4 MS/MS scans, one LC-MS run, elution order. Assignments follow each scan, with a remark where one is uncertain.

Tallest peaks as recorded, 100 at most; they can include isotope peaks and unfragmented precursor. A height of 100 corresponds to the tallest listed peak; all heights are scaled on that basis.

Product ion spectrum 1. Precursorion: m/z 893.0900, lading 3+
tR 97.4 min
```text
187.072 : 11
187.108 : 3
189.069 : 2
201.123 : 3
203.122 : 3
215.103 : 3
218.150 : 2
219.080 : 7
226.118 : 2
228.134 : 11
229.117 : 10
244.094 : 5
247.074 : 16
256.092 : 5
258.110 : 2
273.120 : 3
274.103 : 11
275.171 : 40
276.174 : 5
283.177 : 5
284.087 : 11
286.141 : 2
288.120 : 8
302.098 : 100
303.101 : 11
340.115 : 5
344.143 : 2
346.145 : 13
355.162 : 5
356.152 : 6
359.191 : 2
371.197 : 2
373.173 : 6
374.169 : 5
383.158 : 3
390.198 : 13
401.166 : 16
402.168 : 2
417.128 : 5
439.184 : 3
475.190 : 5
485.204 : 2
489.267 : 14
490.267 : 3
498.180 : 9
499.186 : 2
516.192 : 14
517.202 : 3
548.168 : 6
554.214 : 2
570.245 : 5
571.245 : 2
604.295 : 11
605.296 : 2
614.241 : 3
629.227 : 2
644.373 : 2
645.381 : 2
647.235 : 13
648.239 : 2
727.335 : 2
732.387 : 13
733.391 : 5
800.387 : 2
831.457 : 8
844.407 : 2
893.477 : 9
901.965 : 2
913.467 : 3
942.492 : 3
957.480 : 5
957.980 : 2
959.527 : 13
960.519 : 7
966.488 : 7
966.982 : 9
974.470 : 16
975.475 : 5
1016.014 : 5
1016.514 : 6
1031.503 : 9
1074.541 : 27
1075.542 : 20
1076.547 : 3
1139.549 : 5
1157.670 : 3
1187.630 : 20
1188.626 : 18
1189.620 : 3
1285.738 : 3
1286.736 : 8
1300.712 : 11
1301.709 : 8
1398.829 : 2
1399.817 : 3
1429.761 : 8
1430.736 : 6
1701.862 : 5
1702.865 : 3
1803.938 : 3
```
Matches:
* N(+0.98)GEVDMVETGSQELIDQVKDVDGAK: 0.99
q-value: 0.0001
Matched peaks:
  187.072 int GE
  187.108 int VD-28
  201.123 y2-17
  215.103 int VD
  218.150 y2
  219.080 int DM-28
  228.134 int QV
  229.117 int EV
  244.094 int DQ
  247.074 int DM
  258.110 int QE
  273.120 int GSQ
  274.103 a3
  275.171 y3
  276.174 y3+i
  284.087 b3-18
  286.141 int GEV
  288.120 int ETG
  302.098 b3
  303.101 b3+i
  344.143 int EVD
  346.145 int VDM
  373.173 y4-17
  374.169 int TGSQ
  383.158 b4-18
  390.198 y4
  401.166 b4
  402.168 b4+i
  489.267 y5
  490.267 y5+i
  498.180 b5-18
  499.186 b5-18+i
  516.192 b5
  604.295 y6
  605.296 y6+i
  629.227 b6-18
  647.235 b6
  648.239 b6+i
  732.387 y7
  733.391 y7+i
  831.457 y8
  901.965 y17^2
  942.492 y9-17
  957.480 y18-18^2
  957.980 y18-18^2+i
  959.527 y9
  966.488 y18^2
  966.982 y18^2+i
  1016.014 y19^2
  1016.514 y19^2+i
  1074.541 y10
  1075.542 y10+i
  1076.547 y10+2i
  1187.630 y11
  1188.626 y11+i
  1189.620 y11+2i
  1300.712 y12
  1301.709 y12+i
  1429.761 y13
  1701.862 y16
  1702.865 y16+i

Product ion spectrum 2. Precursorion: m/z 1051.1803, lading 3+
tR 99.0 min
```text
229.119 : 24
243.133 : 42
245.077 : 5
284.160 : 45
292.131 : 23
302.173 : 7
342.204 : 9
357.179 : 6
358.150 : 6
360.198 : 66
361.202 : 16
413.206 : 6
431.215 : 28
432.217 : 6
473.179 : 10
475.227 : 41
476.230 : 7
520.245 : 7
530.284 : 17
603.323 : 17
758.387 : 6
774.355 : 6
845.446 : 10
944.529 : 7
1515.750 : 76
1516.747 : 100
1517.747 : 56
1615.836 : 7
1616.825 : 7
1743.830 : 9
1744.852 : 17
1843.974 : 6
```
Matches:
* STLEVEDDIYQVEVPM(+15.99)EDVVEIKN(+0.98)GQR: 0.90
Matched peaks:
  229.119 int EV
  243.133 int LE
  245.077 int ED
  284.160 b3-18
  292.131 int YQ
  302.173 b3
  342.204 int LEV
  357.179 int QVE
  360.198 y3
  361.202 y3+i
  413.206 b4-18
  431.215 b4
  432.217 b4+i
  475.227 y4
  476.230 y4+i
  520.245 int DIYQ
  530.284 b5
  603.323 y5
  774.355 b7
  845.446 y7
  944.529 y8

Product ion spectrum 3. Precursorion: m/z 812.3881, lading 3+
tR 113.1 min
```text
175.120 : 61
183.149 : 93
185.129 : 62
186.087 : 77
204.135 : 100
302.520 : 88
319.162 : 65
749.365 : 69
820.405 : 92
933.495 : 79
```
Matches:
* GQTSPAPIYEGEDGVIAWMLDGK with an M+1 precursor: 0.80
* GQ(+0.98)TSPAPIYEGEDGVIAWMLDGK: 0.10
Matched peaks (first sequence):
  185.129 int IA
  186.087 b2
  204.135 y2
  319.162 y3
  749.365 y6
  820.405 y7
  933.495 y8

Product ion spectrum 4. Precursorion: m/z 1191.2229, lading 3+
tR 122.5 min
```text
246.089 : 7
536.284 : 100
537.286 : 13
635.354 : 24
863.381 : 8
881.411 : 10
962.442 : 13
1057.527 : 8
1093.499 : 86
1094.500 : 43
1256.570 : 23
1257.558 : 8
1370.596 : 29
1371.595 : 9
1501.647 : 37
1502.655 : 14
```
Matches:
* TLDFEQEVLSVGDFQGTSVM(+15.99)NYPDMDVPYTR with an M+2 precursor: 0.85
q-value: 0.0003
Matched peaks:
  536.284 y4
  537.286 y4+i
  635.354 y5
  863.381 b7
  881.411 y7
  962.442 b8
  1057.527 b9-18
  1093.499 y9
  1094.500 y9+i
  1256.570 y10
  1370.596 y11
  1371.595 y11+i

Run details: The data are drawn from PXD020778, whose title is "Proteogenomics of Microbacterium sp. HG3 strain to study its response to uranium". Biological source: Microbacterium sp. Proteins were cut into peptides with trypsin. Recorded on Q Exactive HF.